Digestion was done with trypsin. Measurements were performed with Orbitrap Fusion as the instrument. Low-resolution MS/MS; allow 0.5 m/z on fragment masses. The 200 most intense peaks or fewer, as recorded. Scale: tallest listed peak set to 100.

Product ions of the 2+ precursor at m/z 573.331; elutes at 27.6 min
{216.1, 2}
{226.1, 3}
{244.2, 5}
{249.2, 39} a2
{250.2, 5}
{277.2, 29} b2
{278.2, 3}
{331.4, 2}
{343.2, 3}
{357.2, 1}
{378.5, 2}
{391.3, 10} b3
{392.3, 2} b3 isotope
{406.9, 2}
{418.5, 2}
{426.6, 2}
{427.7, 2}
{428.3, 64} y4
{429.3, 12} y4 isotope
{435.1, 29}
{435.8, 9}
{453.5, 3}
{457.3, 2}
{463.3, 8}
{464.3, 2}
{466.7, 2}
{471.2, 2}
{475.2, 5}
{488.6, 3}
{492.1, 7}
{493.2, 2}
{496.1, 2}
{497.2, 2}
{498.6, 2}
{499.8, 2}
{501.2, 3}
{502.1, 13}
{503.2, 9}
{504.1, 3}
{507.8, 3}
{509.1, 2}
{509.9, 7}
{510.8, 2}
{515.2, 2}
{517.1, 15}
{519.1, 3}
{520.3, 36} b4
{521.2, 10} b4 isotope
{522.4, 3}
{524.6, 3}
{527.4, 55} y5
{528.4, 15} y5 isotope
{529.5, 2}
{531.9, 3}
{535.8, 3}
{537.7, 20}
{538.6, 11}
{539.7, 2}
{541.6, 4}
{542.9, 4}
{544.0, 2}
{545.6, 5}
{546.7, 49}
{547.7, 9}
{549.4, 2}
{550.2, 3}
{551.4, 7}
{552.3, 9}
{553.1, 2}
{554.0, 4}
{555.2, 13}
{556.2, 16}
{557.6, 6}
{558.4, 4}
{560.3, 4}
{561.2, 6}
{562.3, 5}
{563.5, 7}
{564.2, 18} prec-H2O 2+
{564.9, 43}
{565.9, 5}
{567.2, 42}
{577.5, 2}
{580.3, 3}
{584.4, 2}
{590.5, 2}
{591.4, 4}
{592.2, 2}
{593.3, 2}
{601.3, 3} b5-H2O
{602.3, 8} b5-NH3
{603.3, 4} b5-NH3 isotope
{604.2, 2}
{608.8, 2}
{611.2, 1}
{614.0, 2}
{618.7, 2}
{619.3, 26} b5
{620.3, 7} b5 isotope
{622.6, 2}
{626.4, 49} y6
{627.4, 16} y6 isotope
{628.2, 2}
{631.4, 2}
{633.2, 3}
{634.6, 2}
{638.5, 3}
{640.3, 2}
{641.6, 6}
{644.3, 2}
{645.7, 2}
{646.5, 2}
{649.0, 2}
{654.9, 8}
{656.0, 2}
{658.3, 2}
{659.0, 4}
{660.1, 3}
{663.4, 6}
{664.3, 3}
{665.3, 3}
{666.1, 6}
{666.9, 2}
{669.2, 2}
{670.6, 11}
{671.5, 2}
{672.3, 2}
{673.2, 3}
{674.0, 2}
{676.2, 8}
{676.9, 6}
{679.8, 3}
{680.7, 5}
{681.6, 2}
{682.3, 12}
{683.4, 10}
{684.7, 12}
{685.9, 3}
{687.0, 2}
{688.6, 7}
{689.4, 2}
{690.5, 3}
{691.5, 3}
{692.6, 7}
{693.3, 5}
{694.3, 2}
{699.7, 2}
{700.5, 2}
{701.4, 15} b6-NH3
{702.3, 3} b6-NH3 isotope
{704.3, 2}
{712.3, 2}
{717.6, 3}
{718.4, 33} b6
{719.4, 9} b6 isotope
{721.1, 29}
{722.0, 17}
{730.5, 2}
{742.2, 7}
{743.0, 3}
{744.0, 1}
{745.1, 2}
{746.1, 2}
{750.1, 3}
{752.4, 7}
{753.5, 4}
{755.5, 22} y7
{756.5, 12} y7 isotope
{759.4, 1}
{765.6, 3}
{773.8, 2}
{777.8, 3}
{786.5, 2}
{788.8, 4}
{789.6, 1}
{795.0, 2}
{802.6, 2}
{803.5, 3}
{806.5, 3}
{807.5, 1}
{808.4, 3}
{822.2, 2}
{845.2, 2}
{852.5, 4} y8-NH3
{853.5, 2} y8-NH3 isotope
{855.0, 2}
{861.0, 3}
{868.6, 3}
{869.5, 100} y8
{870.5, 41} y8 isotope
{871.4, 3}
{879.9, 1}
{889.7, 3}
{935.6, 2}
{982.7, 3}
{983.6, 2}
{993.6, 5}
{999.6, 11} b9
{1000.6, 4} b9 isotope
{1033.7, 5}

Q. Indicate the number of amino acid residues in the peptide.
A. Residues: 10.

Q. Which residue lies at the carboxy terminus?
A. K, lysine.

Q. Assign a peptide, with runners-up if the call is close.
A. YLNEVVPALK (prob. 99%)

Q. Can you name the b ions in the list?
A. b2, b3, b4, b5, b6 and b9.

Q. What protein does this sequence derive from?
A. Large ribosomal subunit protein uL5 (rplE, A0AAC9QTC4), residues 8 to 17.